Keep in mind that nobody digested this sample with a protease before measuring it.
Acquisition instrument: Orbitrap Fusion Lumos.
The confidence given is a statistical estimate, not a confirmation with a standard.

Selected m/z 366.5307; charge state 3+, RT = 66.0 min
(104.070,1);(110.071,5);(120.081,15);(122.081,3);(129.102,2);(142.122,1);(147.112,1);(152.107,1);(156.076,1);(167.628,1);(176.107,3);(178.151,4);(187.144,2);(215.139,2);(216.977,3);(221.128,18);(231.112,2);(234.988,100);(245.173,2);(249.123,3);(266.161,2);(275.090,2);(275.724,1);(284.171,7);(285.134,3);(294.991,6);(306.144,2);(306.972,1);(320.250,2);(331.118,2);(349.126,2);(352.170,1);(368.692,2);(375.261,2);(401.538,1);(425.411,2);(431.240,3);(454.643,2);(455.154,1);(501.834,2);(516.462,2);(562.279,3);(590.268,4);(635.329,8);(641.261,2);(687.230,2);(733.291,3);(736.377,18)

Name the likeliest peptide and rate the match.
LTFTGFFHK (confident, 99%)

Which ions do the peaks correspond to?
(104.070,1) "n/a";(110.071,5) "imm H";(120.081,15) "imm F";(122.081,3) "n/a";(129.102,2) "y1-H2O";(142.122,1) "n/a";(147.112,1) "y1";(152.107,1) "n/a";(156.076,1) "n/a";(167.628,1) "n/a";(176.107,3) "n/a";(178.151,4) "n/a";(187.144,2) "a2";(215.139,2) "b2";(216.977,3) "n/a";(221.128,18) "n/a";(231.112,2) "n/a";(234.988,100) "n/a";(245.173,2) "n/a";(249.123,3) "n/a";(266.161,2) "y2-H2O";(275.090,2) "n/a";(275.724,1) "n/a";(284.171,7) "y2";(285.134,3) "n/a";(294.991,6) "n/a";(306.144,2) "internal-FTG";(306.972,1) "n/a";(320.250,2) "n/a";(331.118,2) "n/a";(349.126,2) "n/a";(352.170,1) "n/a";(368.692,2) "y6²⁺";(375.261,2) "n/a";(401.538,1) "n/a";(425.411,2) "n/a";(431.240,3) "y3";(454.643,2) "n/a";(455.154,1) "n/a";(501.834,2) "n/a";(516.462,2) "n/a";(562.279,3) "n/a";(590.268,4) "n/a";(635.329,8) "y5";(641.261,2) "n/a";(687.230,2) "n/a";(733.291,3) "n/a";(736.377,18) "y6"

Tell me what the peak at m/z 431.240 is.
The peak at m/z 431.240 belongs to y3, i.e. the last 3 residues (FHK), charge 1+.

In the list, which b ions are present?
b2.